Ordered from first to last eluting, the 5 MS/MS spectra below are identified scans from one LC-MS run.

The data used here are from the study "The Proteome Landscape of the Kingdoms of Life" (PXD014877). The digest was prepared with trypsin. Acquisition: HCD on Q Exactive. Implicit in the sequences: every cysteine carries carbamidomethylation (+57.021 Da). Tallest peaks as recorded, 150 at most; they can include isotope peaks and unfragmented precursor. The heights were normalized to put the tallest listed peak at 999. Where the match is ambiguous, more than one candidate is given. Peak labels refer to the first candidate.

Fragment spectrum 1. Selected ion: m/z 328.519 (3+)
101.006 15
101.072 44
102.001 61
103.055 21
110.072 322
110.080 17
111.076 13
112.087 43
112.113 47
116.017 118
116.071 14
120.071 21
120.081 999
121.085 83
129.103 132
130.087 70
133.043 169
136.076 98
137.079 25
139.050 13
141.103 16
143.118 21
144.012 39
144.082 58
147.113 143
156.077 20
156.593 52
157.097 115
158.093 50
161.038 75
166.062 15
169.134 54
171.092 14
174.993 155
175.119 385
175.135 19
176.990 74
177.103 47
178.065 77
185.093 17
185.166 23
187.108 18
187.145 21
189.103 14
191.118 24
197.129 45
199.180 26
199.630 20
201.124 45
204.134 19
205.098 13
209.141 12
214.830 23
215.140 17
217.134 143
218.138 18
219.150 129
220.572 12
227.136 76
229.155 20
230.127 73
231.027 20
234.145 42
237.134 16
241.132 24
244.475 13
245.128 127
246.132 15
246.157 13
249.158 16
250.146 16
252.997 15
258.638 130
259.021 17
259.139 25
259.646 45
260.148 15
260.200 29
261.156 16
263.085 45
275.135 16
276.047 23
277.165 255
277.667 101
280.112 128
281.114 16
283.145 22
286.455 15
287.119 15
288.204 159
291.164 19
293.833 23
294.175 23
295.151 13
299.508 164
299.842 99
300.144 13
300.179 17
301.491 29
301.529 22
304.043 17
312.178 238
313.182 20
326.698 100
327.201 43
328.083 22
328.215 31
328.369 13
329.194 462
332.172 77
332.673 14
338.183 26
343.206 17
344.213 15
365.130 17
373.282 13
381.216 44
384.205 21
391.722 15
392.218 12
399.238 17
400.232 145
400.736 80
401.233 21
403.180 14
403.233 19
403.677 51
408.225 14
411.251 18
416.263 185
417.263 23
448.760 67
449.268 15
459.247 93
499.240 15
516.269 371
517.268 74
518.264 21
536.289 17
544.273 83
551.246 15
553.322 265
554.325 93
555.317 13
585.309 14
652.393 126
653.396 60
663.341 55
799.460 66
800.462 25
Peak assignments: 175.12 (y1 +R), 288.20 (y2 +L), 416.26 (y3 +Q), 553.32 (y4 +H), 277.17 (y4 2+), 652.39 (y5 +V), 326.70 (y5 2+), 799.46 (y6 +F), 400.23 (y6 2+), 448.76 (y7 2+ +P), 299.51 (y7 3+), 185.09 (b2 +SP), 158.09 (y1-NH3), 399.24 (y3-NH3), 391.72 (y6-NH3 2+), 157.10 (a2), 209.14 (int(VH-CO)), 217.13 (int(PF-CO)), 237.13 (int(VH)), 245.13 (int(PF)), 384.21 (int(FVH)), 101.07 (imm(Q)), 110.07 (imm(H)), 112.09 (imm(R-NH3)), 120.08 (imm(F)), 111.08 (imm(H) isotope), 121.09 (imm(F) isotope), 218.14 (int(PF-CO) isotope), 246.13 (int(PF) isotope), 277.67 (y4 2+ isotope), 299.84 (y7 3+ isotope), 300.18 (y7 3+ 2nd isotope), 327.20 (y5 2+ isotope), 400.74 (y6 2+ isotope), 417.26 (y3 isotope), 554.33 (y4 isotope), 653.40 (y5 isotope), 800.46 (y6 isotope)
ID: SPFVHQLR [0.99]
Elemental formula: C45H70N14O11

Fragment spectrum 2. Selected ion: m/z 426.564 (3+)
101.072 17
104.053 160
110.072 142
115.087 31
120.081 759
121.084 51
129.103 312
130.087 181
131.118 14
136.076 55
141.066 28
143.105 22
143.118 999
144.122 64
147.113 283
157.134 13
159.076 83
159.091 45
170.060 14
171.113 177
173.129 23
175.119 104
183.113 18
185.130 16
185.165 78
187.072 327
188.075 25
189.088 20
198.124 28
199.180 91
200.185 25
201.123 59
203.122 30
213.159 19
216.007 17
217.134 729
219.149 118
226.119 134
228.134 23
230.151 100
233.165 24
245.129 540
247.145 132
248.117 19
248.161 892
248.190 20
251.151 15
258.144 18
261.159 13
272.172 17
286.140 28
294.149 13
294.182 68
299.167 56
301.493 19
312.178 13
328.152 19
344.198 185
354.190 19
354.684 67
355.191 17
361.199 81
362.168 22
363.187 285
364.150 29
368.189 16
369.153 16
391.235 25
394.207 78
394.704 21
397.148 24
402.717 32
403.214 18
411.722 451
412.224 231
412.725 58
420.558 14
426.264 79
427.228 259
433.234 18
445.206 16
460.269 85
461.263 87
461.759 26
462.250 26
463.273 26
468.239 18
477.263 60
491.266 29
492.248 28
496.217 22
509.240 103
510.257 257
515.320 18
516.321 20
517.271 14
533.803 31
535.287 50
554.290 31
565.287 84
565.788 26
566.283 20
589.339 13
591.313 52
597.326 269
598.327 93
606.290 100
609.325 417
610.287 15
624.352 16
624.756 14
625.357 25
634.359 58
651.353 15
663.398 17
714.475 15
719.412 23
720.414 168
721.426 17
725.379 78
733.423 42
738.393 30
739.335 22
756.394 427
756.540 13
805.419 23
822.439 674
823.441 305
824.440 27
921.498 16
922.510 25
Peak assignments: 175.12 (y1 +R), 361.20 (y2 +W), 460.27 (y3 +V), 597.33 (y4 +H), 299.17 (y4 2+), 725.38 (y5 +Q), 822.44 (y6 +P), 411.72 (y6 2+), 921.50 (y7 +V), 554.29 (y9 2+ +GE), 171.11 (b2 +GL), 228.13 (b3 +G), 354.68 (y5-NH3 2+), 805.42 (y6-NH3), 535.29 (b6-H2O), 143.12 (a2), 420.56 (precursor-H2O 3+), 286.14 (int(GEV)), 462.25 (int(VPQH)), 101.07 (imm(Q)), 110.07 (imm(H)), 159.09 (imm(W)), 144.12 (a2 isotope), 412.22 (y6 2+ isotope), 412.73 (y6 2+ 2nd isotope), 598.33 (y4 isotope), 823.44 (y6 isotope), 824.44 (y6 2nd isotope)
ID: GLGEVPQHVWR [0.99]
Elemental formula: C58H88N18O15

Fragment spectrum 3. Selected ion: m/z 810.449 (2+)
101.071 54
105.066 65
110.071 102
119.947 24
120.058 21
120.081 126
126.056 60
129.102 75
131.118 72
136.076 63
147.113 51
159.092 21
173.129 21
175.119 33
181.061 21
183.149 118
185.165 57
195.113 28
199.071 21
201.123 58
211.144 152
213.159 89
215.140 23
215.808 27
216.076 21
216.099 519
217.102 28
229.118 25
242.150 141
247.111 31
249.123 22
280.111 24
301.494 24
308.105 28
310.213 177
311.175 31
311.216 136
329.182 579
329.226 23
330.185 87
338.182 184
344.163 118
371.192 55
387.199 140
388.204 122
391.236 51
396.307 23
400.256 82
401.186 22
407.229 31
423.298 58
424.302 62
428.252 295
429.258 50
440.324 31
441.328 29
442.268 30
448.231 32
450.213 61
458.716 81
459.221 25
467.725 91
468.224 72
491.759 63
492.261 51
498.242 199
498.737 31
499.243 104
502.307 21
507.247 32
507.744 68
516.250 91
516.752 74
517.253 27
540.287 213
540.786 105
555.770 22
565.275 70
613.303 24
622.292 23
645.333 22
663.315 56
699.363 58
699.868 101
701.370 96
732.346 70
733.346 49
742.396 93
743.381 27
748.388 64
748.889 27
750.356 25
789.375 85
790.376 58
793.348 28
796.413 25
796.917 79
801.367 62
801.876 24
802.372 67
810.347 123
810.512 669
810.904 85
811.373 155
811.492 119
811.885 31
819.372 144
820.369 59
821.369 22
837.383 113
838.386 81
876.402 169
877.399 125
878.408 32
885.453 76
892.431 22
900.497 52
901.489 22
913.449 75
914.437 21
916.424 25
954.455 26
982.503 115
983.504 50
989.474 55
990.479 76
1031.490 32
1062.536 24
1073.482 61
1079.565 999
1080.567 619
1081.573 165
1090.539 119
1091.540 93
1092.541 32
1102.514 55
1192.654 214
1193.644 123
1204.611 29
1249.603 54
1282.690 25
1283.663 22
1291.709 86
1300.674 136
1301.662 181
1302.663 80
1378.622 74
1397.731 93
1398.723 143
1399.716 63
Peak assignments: 175.12 (y1 +R), 338.18 (y2 +Y), 885.45 (y7), 982.50 (y8 +P), 491.76 (y8 2+), 1079.57 (y9 +P), 540.29 (y9 2+), 1192.65 (y10 +L), 1291.71 (y11 +V), 216.10 (b2 +SQ), 329.18 (b3 +L), 428.25 (b4 +V), 1062.54 (y9-NH3), 199.07 (b2-NH3), 311.18 (b3-H2O), 400.26 (a4), 310.21 (int(VLP)), 391.24 (int(PPPV)), 423.30 (int(LVLP)), 645.33 (int(PPVHVD)), 101.07 (imm(Q)), 110.07 (imm(H)), 136.08 (imm(Y)), 217.10 (b2 isotope), 330.19 (b3 isotope), 429.26 (b4 isotope), 492.26 (y8 2+ isotope), 540.79 (y9 2+ isotope), 983.50 (y8 isotope), 1080.57 (y9 isotope), 1081.57 (y9 2nd isotope)
ID: SQLVLPPPVHVDYR [0.99]
Elemental formula: C75H118N20O20

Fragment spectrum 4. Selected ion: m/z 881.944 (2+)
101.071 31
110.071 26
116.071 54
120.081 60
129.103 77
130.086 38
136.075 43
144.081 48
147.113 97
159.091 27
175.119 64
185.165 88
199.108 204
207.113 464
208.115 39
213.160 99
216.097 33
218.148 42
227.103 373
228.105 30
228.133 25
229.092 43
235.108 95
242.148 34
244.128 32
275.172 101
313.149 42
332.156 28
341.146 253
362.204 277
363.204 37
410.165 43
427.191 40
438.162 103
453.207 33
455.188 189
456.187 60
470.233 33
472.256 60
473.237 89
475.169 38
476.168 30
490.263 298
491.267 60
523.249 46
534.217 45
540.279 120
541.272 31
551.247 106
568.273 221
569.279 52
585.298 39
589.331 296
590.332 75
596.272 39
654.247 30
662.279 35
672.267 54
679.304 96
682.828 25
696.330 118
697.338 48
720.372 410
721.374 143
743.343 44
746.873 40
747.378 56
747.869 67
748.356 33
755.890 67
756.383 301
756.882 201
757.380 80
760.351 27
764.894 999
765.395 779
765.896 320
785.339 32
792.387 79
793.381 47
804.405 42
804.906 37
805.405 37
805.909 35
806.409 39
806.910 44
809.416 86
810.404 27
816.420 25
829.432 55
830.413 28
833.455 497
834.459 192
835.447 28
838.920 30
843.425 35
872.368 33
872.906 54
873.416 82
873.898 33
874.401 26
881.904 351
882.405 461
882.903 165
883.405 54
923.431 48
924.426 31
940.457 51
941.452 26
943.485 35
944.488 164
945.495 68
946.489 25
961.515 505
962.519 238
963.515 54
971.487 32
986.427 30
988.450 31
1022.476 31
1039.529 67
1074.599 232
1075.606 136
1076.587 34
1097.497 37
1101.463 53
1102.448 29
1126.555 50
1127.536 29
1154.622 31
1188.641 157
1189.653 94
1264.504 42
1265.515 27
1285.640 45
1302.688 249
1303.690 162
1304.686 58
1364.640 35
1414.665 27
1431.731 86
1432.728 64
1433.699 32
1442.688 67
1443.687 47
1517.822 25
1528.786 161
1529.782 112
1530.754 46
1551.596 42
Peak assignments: 147.11 (y1 +K), 218.15 (y2 +A), 275.17 (y3 +G), 362.20 (y4 +S), 490.26 (y5 +Q), 589.33 (y6 +V), 720.37 (y7 +M), 833.46 (y8 +L), 961.52 (y9 +Q), 1074.60 (y10 +L), 1188.64 (y11 +N), 1302.69 (y12 +N), 1431.73 (y13 +E), 1528.79 (y14 +P), 764.89 (y14 2+), 235.11 (b2 +SF), 129.10 (y1-H2O), 130.09 (y1-NH3), 472.26 (y5-H2O), 473.24 (y5-NH3), 944.49 (y9-NH3), 755.89 (y14-H2O 2+), 756.38 (y14-NH3 2+), 672.27 (b6-NH3), 207.11 (a2), 199.11 (int(PE-CO)), 216.10 (int(QS)), 227.10 (int(PE)), 228.13 (int(NL)), 229.09 (int(NN)), 341.15 (int(PEN)), 455.19 (int(PENN)), 470.23 (int(NNLQ)), 568.27 (int(PENNL)), 696.33 (int(PENNLQ)), 101.07 (imm(Q)), 120.08 (imm(F)), 208.12 (a2 isotope), 228.11 (int(PE) isotope), 363.20 (y4 isotope), 456.19 (int(PENN) isotope), 491.27 (y5 isotope), 569.28 (int(PENNL) isotope), 590.33 (y6 isotope), 697.34 (int(PENNLQ) isotope), 721.37 (y7 isotope), 756.88 (y14-NH3 2+ isotope), 757.38 (y14-NH3 2+ 2nd isotope), 765.40 (y14 2+ isotope), 765.90 (y14 2+ 2nd isotope), 834.46 (y8 isotope), 945.50 (y9-NH3 isotope), 962.52 (y9 isotope), 963.52 (y9 2nd isotope), 1075.61 (y10 isotope), 1189.65 (y11 isotope), 1303.69 (y12 isotope), 1304.69 (y12 2nd isotope), 1432.73 (y13 isotope), 1529.78 (y14 isotope)
ID: SFPENNLQLMVQSGAK [0.99]
Elemental formula: C76H123N21O25S

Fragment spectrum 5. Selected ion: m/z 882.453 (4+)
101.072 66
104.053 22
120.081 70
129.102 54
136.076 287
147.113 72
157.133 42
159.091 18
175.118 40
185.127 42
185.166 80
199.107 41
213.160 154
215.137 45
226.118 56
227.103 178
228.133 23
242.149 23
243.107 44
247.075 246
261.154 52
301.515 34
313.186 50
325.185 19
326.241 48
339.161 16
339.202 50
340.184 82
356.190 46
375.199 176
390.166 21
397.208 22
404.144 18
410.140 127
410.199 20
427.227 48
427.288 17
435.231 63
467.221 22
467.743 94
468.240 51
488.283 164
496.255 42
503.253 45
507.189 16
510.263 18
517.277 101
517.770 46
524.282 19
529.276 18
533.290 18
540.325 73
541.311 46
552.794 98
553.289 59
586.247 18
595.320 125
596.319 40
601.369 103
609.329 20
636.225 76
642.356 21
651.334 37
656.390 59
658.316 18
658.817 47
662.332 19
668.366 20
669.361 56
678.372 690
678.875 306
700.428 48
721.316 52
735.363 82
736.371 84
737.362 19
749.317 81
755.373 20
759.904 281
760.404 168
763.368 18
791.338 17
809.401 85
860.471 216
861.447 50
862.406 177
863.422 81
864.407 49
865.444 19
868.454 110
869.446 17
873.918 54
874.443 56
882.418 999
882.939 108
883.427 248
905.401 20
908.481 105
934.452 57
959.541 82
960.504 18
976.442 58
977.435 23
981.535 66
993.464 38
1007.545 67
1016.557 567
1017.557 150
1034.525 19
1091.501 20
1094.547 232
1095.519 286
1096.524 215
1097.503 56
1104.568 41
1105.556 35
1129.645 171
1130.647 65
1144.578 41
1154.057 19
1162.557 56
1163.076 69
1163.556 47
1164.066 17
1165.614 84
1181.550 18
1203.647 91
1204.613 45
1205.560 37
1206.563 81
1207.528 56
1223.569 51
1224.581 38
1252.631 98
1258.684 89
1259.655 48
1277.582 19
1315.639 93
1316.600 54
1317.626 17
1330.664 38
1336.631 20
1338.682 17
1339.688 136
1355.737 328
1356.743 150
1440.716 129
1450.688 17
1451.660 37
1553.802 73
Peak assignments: 175.12 (y1 +R), 435.23 (y3 +PY), 862.41 (y7), 976.44 (y8 +N), 1315.64 (y11 +PEL), 658.32 (y11 2+), 993.46 (y18 2+), 1162.56 (y21 2+ +PQL), 496.26 (b5), 595.32 (b6 +V), 467.74 (b9 2+ +PNQ), 517.28 (b10 2+ +V), 1104.57 (b11 +A), 552.79 (b11 2+), 1203.65 (b12 +V), 1105.56 (y20-NH3 2+), 1154.06 (y21-NH3 2+), 860.47 (b17-H2O 2+), 101.07 (imm(Q)), 136.08 (imm(Y)), 596.32 (b6 isotope)
ID: SAHSLVPNQVAVPQLPVQSATSPELNPSQDPYR [0.90]
Elemental formula: C154H244N44O51
Probable second peptide in the scan: MDYPEIGVCVIINNK/2 at m/z 882.94, with 147.11 (y1), 247.08 (b2), 261.15 (y2), 375.20 (y3), 410.14 (b3), 488.28 (y4), 507.19 (b4), 601.37 (y5), 749.32 (b6), 905.40 (b8), 1016.56 (y9), 1129.65 (y10), 1258.68 (y11), 1277.58 (b11), 1355.74 (y12)